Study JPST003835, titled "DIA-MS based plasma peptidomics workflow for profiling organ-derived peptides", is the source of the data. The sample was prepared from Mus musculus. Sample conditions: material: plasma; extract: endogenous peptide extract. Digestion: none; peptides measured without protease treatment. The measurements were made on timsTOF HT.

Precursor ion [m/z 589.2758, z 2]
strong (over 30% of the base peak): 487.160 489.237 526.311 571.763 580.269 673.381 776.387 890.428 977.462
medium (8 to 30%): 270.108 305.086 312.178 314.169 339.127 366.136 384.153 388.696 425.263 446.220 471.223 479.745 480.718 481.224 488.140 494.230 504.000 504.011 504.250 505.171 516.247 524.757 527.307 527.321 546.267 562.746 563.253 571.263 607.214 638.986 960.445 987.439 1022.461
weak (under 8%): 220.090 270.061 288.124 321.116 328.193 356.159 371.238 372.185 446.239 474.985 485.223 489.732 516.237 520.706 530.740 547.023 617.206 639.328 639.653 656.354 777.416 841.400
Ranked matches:
#1 EASNCFTIRH: near certain
Modified residues: none
Chemical formula: C49H76N16O16S
Calculated monoisotopic mass: 1176.5346 Da
Precursor mass error: +2.1 ppm
Measured neutral mass: 1176.537 Da
Peak assignments:
  270.108 b(3)-H2O
  288.124 b(3)
  312.178 y(2)
  328.193 y(5)-H2O^2
  371.238 int(TIR)
  384.153 b(4)-H2O
  388.696 y(6)^2
  425.263 y(3)
  480.718 y(8)-NH3^2
  487.160 b(5)-H2O
  488.140 b(5)-NH3
  489.237 y(8)^2
  505.171 b(5)
  516.237 y(9)-NH3^2
  524.757 y(9)^2
  526.311 y(4)
  580.269 parent-H2O^2
  656.354 y(5)-NH3
  673.381 y(5)
  776.387 y(6)
  890.428 y(7)
  960.445 y(8)-NH3
  977.462 y(8)
  1022.461 b(9)